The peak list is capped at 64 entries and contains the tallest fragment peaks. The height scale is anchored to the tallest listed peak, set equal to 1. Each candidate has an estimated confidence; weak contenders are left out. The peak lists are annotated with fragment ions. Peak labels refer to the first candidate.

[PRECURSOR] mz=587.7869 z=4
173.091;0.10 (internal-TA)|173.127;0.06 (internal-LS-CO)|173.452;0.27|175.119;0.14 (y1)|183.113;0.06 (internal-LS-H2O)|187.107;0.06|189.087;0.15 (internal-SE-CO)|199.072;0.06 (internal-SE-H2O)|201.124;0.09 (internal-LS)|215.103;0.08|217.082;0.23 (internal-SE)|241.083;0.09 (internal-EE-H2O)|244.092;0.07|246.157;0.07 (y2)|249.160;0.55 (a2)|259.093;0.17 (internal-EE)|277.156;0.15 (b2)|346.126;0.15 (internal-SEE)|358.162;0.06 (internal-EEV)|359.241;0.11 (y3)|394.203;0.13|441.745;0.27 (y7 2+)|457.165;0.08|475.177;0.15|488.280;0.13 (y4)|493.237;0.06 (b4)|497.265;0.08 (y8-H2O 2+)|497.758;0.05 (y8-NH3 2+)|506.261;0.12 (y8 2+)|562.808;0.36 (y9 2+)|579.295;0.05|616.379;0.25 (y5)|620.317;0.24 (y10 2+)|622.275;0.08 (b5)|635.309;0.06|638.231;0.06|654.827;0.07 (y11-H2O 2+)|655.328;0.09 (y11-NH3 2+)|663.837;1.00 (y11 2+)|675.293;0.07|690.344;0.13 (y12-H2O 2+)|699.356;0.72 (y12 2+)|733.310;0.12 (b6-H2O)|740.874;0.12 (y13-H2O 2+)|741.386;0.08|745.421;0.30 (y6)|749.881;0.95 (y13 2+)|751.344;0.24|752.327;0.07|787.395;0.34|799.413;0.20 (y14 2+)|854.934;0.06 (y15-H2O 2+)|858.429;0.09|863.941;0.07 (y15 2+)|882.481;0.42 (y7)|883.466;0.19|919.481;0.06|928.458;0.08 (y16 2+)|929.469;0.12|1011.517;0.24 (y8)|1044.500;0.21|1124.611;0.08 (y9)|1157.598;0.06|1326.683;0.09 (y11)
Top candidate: YLSEEEVTASDLEHEKEIAR (99%)
Mods: none
Formula: C100H158N26O39
Calculated monoisotopic mass: 2347.1179 Da
Precursor mass error: +0.2 ppm
Share of listed intensity explained: 77%
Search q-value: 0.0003
From protein: Elongation factor Ts (tsf, Q8R600)
Species: Fusobacterium nucleatum
Precursor neutral mass: 2347.118 Da
Residues whose order the peaks leave open: Y1-L2, S3-E4

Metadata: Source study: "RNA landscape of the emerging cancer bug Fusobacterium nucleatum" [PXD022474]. Source species: Fusobacterium nucleatum subsp. nucleatum ATCC 23726. The sample: strain: ATCC 23726. The protein sample was treated with trypsin for digestion. Spectra were acquired by HCD fragmentation; the instrument was Orbitrap Fusion.